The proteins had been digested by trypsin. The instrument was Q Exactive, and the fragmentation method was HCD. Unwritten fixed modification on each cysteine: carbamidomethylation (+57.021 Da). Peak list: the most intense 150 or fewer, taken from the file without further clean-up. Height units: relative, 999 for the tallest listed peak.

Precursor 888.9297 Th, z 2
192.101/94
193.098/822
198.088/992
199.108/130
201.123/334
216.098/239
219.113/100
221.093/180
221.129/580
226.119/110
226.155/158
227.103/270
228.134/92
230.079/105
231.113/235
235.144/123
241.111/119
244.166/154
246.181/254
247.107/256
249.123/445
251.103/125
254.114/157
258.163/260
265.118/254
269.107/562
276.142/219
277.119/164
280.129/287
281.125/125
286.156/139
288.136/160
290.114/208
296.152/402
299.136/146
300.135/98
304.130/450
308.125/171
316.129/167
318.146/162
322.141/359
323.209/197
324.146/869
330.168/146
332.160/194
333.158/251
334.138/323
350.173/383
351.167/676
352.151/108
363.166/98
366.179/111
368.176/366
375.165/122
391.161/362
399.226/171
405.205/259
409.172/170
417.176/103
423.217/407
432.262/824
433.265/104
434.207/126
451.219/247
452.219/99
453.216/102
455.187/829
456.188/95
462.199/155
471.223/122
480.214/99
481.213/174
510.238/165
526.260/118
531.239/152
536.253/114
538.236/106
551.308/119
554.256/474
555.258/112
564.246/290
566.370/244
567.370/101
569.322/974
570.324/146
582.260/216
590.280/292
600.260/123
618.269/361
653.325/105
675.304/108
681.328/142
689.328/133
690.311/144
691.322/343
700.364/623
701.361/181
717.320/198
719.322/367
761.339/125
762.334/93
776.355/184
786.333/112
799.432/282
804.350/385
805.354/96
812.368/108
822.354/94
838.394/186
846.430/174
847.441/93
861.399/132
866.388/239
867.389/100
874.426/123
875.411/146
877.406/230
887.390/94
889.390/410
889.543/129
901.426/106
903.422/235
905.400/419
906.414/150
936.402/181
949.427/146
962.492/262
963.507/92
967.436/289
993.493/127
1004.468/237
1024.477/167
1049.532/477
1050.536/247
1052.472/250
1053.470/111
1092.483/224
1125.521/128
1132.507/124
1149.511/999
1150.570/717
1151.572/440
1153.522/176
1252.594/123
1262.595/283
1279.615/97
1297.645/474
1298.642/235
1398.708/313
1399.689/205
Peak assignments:
198.09: b3-18
216.10: b3
246.18: y2
290.11: internal-SGY-18
304.13: internal-GYT-18
308.13: internal-SGY
322.14: internal-GYT
332.16: internal-TFT-18
350.17: internal-TFT
352.15: internal-TSY
368.18: internal-VMH
409.17: internal-SGYT
423.22: internal-HWV
432.26: y3
433.27: y3 isotope
451.22: internal-TSYV
452.22: a5
455.19: internal-MHW
456.19: internal-MHW isotope
462.20: b5-18
480.21: b5
481.21: internal-SYVM
531.24: internal-YVMH
551.31: y4-18
554.26: internal-VMHW
555.26: internal-VMHW isotope
569.32: y4
570.32: y4 isotope
691.32: y11-17^2+
700.36: y5
701.36: y5 isotope
799.43: y6
962.49: y7
1049.53: y8
1050.54: y8 isotope
1150.57: y9
1151.57: y9 isotope
1279.62: y10-18
1297.65: y10
1298.64: y10 isotope
1398.71: y11
Candidates, best first:
- ASGYTFTSYVMHWVK (very strong)
Formula: C84H117N19O22S; Calculated mass: 1775.8341 Da; Precursor error: +6.0 ppm; Share of listed intensity explained: 37%; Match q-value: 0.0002; Order not fixed by the main ion series: A1-G3, V14-K15